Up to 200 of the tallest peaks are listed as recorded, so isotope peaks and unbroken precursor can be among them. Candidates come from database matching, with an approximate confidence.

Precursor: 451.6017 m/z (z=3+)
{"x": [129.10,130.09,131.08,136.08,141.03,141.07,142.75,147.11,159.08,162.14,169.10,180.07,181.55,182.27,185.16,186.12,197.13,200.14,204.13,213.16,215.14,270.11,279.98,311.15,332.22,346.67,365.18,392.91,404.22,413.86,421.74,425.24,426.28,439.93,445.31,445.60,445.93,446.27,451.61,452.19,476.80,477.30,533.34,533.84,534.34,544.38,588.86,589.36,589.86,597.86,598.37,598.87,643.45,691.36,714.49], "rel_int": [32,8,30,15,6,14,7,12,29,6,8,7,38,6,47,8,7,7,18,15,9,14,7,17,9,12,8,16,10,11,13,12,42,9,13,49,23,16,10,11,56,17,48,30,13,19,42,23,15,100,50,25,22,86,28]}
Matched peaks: 147.11: y1 +K; 445.31: y3 +IK[Carbamidomethyl]; 544.38: y4 +V; 643.45: y5 +V; 714.49: y6 +A; 426.28: y7^2 +H; 476.80: y8^2 +T; 533.34: y9^2 +I; 597.86: y10^2 +E; 159.08: b2 +GT; 129.10: y1-18; 130.09: y1-17; 588.86: y10-18^2; 141.07: b2-18; 270.11: b3-18; 311.15: b6-18^2; 346.67: b7-18^2; 131.08: a2; 445.60: precursor-18^3; 185.16: int. VI-28; 197.13: int. IT-18; 213.16: int. VI; 215.14: int. IT; 445.93: precursor-18^3 isotope; 446.27: precursor-18^3 2nd isotope; 477.30: y8^2 isotope; 533.84: y9^2 isotope; 534.34: y9^2 2nd isotope; 589.36: y10-18^2 isotope; 589.86: y10-18^2 2nd isotope; 598.37: y10^2 isotope; 598.87: y10^2 2nd isotope
Top hit: GTEITHAVVIK[Carbamidomethyl]K - favoured, 70%

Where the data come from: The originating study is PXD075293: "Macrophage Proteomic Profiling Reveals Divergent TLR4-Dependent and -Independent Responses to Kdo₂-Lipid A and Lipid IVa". The sample originates from Mus musculus. Immortalized mouse bone-marrow-derived macrophages were stimulated with hexa-acylated Kdo2-lipid A or tetra-acylated lipid IVa extracellularly, by transfection, or by Pam3CSK4 priming followed by transfection (non-canonical inflammasome stimulation), and profiled by label-free proteomics. These runs are a pilot comparing acyloxyacyl hydrolase (AOAH) knockout and wild-type macrophages under double stimulation with Kdo2-lipid A. Sample conditions: strain: immortalized bone-marrow-derived macrophages (iBMDM); material: cells; genotype: wild type; treatment: Pam3CSK4 priming then transfected Kdo2-lipid A (double stimulation); time: 6 h priming then 24 h transfection. Proteolysis was carried out with trypsin. These are HCD spectra acquired on LTQ Orbitrap Elite.